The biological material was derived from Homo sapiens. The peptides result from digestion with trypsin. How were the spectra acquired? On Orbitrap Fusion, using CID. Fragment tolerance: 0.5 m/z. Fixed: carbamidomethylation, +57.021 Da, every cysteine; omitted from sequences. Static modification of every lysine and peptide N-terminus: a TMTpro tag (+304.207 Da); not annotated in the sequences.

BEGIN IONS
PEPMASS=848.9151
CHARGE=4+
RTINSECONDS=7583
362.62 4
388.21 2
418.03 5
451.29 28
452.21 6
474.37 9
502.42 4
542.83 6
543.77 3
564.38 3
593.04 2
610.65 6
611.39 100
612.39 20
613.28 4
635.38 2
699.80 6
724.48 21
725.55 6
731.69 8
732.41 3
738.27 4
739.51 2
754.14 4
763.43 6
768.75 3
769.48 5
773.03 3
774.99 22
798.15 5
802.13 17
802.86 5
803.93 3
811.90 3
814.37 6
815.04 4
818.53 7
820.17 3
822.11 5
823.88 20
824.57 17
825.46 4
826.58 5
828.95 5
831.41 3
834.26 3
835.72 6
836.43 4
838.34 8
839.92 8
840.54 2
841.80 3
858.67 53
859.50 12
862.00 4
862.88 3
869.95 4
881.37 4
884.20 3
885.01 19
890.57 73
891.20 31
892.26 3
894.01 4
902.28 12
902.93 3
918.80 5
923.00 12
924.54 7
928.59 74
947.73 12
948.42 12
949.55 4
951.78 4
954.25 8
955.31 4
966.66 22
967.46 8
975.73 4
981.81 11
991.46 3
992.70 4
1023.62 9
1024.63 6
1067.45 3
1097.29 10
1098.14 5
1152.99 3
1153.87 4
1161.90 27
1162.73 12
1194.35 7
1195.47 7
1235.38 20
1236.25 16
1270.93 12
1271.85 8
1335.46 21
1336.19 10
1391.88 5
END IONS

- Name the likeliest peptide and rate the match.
  #1 TSAAQAIHPGCGFLSENM[Oxidation]EFAELCK: 99%

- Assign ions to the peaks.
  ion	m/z
y(1)	451.29
y(1) 13C	452.21
b(7) 2+	474.37
b(3)	564.38
y(2)	611.39
y(2) 13C	612.39
b(4)	635.38
y(3)	724.48
y(3) 13C	725.55
y(9) 2+	731.69
b(5)	763.43
b(13) 2+	802.13
b(14) 2+	858.67
b(15) 2+	902.28
y(5)	924.54
b(7)	947.73
b(16) 2+	966.66
b(17) 2+	1023.62
b(18) 2+	1097.29
b(19) 2+	1161.90
b(20) 2+	1235.38
b(21) 2+	1270.93
b(22) 2+	1335.46
b(23) 2+	1391.88

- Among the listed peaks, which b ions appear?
  b3, b4, b5, b7, b13, b14, b15, b16, b17, b18, b19, b20, b21, b22 and b23.

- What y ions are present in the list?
  y1, y2, y3, y5 and y9.